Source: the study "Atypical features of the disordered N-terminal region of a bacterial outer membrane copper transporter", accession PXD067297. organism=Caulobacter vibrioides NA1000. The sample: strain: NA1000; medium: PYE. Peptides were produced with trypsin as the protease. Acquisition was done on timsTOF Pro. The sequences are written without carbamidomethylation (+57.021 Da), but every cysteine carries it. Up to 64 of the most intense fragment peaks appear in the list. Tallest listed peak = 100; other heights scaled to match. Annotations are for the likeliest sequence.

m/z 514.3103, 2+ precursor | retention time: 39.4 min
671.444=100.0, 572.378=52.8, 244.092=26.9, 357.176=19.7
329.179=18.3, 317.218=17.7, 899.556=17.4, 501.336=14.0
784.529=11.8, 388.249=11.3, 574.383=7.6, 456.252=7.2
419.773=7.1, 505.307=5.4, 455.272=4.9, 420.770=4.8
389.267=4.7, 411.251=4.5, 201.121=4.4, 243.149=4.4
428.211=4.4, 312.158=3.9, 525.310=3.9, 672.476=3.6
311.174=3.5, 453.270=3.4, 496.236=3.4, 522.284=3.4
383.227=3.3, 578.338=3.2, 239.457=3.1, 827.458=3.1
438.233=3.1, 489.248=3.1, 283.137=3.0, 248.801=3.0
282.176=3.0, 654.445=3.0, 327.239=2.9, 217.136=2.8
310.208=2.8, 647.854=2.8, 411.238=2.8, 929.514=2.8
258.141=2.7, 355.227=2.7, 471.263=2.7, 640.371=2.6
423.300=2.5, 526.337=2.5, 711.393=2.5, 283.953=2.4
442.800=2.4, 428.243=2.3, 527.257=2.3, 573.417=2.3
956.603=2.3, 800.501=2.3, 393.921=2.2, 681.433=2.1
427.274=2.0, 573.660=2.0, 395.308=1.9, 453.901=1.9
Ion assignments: y3 (317.218) | y4 (388.249) | y5 (501.336) | y6 (572.378) | y7 (671.444) | y8 (784.529) | y9 (899.556) | b3 (244.092) | b4 (357.176) | b5 (456.252) | b7 (640.371) | b8 (711.393) | b5-18 (438.233) | a4 (329.179) | precursor-18^2 (505.307)
Best hit: AGDIVALAGLK - high
Error: -1.3 ppm
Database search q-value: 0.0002
Protein match: Elongation factor G (fusA, B8H414)
Residues: 371-381
Measured neutral mass: 1026.606 Da
Termini: one end was not made by the enzyme
Order not fixed by the main ion series: A1-G2, G9-K11